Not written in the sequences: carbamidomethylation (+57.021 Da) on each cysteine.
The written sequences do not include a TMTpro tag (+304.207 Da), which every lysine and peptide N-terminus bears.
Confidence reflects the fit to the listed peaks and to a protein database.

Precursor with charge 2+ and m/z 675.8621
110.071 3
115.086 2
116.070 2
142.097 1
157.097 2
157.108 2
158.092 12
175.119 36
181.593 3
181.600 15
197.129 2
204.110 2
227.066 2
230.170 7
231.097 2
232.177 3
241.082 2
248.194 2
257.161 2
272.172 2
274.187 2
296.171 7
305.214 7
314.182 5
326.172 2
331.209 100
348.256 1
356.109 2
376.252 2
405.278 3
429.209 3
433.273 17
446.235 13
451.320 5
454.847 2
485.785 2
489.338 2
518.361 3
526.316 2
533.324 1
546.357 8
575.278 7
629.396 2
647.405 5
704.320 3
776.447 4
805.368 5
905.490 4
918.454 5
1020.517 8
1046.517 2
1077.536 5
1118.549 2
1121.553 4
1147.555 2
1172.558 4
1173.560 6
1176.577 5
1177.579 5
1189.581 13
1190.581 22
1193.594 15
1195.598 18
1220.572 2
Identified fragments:
  175.12 y1+
  274.19 y2+
  331.21 y3+
  446.24 y4+
  575.28 y5+
  704.32 y6+
  805.37 y7+
  918.45 y8+
  433.27 b1+
  546.36 b2+
  647.41 b3+
  776.45 b4+
  905.49 b5+
  1020.52 b6+
  1077.54 b7+
  157.11 y1-H2O+
  158.09 y1-NH3+
  257.16 y2-NH3+
  314.18 y3-NH3+
  429.21 y4-NH3+
  629.40 b3-H2O+
  405.28 a1+
  518.36 a2+
  157.10 GV internal
  231.10 TE internal
  305.21 whole tag
Putative IDs: {"QLTEEDGVR": "confident"}
Modified residues: only the fixed ones
Chemical formula: C50[13C]7H96N14[15N]2O21
Monoisotopic mass: 1349.7111 Da
Error: -1.1 ppm
Cleavages seen: 8 of 8
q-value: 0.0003
Protein match: Acetyl-CoA carboxylase 1 (Acaca, Q5SWU9)
Location: 2276-2284
Species: Mus musculus
Neutral mass: 1349.710 Da

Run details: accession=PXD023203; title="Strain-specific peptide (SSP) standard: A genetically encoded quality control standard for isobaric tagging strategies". Species sampled: Mus musculus. Mouse liver proteins digested with trypsin, peptides labelled with TMTpro 16-plex, pooled 1:1 across channels, C18 SPE; Orbitrap Eclipse LC-MS with hrMS2, SPS-MS3 or RTS-MS3 acquisition, with or without FAIMS. Sample conditions: material: liver; mixed channels: liver from 8 mouse strains (129S1/SvImJ, A/J, C57BL/6J, CAST/EiJ, NOD/ShiLtJ, NZO/HlLtJ, PWK/PhJ, WSB/EiJ). Digestion protease: trypsin. The spectra come from Orbitrap Eclipse, and fragmentation was by HCD.